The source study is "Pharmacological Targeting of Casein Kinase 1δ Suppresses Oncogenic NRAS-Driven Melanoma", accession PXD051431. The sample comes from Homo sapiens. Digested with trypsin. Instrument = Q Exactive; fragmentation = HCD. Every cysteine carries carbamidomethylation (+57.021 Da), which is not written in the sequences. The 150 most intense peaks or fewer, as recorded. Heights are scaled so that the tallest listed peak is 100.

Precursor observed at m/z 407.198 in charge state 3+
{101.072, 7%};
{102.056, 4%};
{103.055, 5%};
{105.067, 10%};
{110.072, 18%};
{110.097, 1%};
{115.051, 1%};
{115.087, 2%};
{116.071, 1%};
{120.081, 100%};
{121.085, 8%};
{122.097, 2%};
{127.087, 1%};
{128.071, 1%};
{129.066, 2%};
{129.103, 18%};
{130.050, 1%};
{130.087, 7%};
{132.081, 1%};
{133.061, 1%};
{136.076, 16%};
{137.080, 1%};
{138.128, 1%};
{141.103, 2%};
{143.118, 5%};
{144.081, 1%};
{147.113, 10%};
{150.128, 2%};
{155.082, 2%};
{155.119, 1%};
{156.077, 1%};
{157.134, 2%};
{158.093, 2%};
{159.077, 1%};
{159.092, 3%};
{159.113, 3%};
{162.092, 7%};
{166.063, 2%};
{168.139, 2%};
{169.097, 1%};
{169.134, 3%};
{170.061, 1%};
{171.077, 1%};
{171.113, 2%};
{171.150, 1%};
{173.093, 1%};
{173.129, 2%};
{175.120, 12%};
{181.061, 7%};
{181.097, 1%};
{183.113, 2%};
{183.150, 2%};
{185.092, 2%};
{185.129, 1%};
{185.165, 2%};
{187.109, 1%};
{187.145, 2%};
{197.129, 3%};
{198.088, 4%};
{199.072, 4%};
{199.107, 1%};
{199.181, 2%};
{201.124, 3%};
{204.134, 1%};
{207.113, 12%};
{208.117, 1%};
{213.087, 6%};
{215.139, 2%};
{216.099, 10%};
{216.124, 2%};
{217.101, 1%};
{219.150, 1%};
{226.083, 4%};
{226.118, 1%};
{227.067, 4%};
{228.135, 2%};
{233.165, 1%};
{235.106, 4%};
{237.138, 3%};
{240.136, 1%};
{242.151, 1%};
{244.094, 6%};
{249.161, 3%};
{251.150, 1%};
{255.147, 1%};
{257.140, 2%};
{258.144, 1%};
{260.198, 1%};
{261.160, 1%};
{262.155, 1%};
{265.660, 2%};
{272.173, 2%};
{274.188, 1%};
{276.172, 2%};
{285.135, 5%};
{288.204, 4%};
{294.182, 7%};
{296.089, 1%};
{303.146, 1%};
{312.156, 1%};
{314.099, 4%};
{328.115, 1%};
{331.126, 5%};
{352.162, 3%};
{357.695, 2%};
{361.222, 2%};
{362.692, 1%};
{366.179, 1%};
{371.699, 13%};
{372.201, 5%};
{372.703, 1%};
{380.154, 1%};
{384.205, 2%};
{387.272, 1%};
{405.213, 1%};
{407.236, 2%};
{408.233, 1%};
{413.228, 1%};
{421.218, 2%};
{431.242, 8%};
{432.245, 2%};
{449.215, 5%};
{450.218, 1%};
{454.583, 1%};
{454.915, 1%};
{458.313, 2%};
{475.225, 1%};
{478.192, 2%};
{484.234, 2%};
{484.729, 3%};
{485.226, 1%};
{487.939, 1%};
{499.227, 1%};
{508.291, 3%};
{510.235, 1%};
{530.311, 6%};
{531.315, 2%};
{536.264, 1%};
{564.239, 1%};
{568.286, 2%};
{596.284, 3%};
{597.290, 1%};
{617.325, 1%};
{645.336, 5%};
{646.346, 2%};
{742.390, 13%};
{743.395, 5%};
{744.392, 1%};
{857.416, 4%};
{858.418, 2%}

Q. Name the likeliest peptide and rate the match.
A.
#1 FSQDPDVHFK - near certain, 99%

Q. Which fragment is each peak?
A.
101.072 → immonium Q
110.072 → immonium H
120.081 → immonium F
121.085 → immonium F 13C
129.103 → y1-H2O
130.087 → y1-NH3
147.113 → y1
185.092 → internal-DP-CO
198.088 → internal-SQ-H2O
207.113 → a2
208.117 → a2 13C
213.087 → internal-DP
216.099 → internal-SQ
216.124 → y3++
217.101 → internal-SQ 13C
235.106 → b2
244.094 → internal-QD
257.140 → internal-HF-CO
265.660 → y4++
276.172 → y2-H2O
285.135 → internal-HF
294.182 → y2
312.156 → internal-PDV
328.115 → internal-DPD
331.126 → internal-SQD
352.162 → internal-DVH
362.692 → y6-H2O++
371.699 → y6++
372.201 → y6++ 13C
372.703 → y6++ 13C2
384.205 → internal-VHF
413.228 → y3-H2O
431.242 → y3
432.245 → y3 13C
449.215 → internal-PDVH
450.218 → internal-PDVH 13C
478.192 → b4
484.234 → y8-H2O++
484.729 → y8-NH3++
530.311 → y4
531.315 → y4 13C
596.284 → internal-PDVHF
597.290 → internal-PDVHF 13C
645.336 → y5
646.346 → y5 13C
742.390 → y6
743.395 → y6 13C
744.392 → y6 13C2
857.416 → y7
858.418 → y7 13C